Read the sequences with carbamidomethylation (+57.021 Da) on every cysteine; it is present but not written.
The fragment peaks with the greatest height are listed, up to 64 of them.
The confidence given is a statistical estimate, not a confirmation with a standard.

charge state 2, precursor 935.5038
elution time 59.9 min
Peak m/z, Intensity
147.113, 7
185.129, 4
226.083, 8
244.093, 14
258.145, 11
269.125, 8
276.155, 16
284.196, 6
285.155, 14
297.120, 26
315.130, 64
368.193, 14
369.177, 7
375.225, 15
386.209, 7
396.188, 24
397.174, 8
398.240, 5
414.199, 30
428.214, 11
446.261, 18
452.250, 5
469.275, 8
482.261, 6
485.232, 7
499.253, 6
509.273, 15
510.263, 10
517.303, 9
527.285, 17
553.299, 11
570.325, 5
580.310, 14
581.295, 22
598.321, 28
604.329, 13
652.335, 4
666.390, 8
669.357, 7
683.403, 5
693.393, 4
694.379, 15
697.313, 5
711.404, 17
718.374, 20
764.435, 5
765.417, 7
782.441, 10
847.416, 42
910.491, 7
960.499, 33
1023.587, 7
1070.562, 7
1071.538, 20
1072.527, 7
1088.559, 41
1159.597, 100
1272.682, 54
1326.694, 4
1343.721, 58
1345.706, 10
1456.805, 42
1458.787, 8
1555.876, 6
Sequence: ENAVLALAQIENSAAVEK (0.99)
Elemental formula: C80H136N22O29; Matched intensity: 83%; Bond coverage: 16 of 17; From protein: Guanylate-binding protein 2 (GBP2, P32456); Protein's organism: Homo sapiens; Precursor neutral mass: 1868.993 Da; Order not shown by the fragments: E1-N2
Labelled peaks: y1 147.113 | y2 276.155 | y3 375.225 | y4 446.261 | y5 517.303 | y6 604.329 | y7 718.374 | y8 847.416 | y9 960.499 | y10 1088.559 | y11 1159.597 | y12 1272.682 | y13 1343.721 | y14 1456.805 | y15 1555.876 | b2 244.093 | b3 315.130 | b4 414.199 | b5 527.285 | b6 598.321 | b7 711.404 | b8 782.441 | b9 910.491 | b10 1023.587 | y2-H2O 258.145 | y10-NH3 1071.538 | y13-NH3 1326.694 | b2-H2O 226.083 | b3-H2O 297.120 | b4-H2O 396.188 | b4-NH3 397.174 | b5-H2O 509.273 | b6-NH3 581.295 | b7-H2O 693.393 | b7-NH3 694.379 | b8-H2O 764.435 | b8-NH3 765.417 | a6 570.325 | int(LA) 185.129 | int(AVL) 284.196 | int(NAV) 285.155 | int(NAVL) 398.240

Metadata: Origin (species): Homo sapiens. Fragmentation method: HCD.